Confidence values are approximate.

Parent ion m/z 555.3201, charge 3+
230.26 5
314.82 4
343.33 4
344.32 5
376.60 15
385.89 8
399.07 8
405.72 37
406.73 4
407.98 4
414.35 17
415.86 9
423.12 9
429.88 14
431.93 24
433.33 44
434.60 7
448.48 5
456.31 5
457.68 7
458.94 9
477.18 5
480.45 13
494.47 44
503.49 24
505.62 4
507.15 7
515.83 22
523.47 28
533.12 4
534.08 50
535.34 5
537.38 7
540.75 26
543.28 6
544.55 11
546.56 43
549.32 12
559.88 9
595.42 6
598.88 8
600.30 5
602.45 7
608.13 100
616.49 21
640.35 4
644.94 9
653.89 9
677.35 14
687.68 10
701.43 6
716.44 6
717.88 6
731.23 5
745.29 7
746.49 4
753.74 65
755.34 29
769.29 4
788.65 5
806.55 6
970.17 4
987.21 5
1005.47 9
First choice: (+229.16)-LRETEEMLGK(+229.16)
Certainty: confident, 99%
Modified residues: a TMT 6/10/11-plex tag on the N-terminus and a TMT 6/10/11-plex tag on K10 | Chemical formula: C66[13C]8H128N16[15N]2O22S | Matched intensity: 25% | Source protein: Charged multivesicular body protein 4c (CHMP4C, Q96CF2) | Taxon: Homo sapiens | Precursor neutral mass: 1662.938 Da
Assigned peaks: b3++ = 314.82, b1+ = 343.33, y1+ = 376.60, b5++ = 429.88, y2+ = 433.33, b6++ = 494.47, y3+ = 546.56, b7++ = 559.88, b8++ = 616.49, b9++ = 644.94, y4+ = 677.35, y5+ = 806.55

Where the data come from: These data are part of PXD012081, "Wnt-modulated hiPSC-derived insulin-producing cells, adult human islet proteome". The sample analysed here came from Homo sapiens. The sample: run type: fraction series; material: hiPSC-derived pancreatic endocrine cells and adult pancreatic islets (mixed in TMT pool); extract: basic pH reversed-phase peptide fraction. Protease: trypsin. Run on Orbitrap Fusion, fragmented with CID. Expect fragment mass errors of up to 0.5 m/z.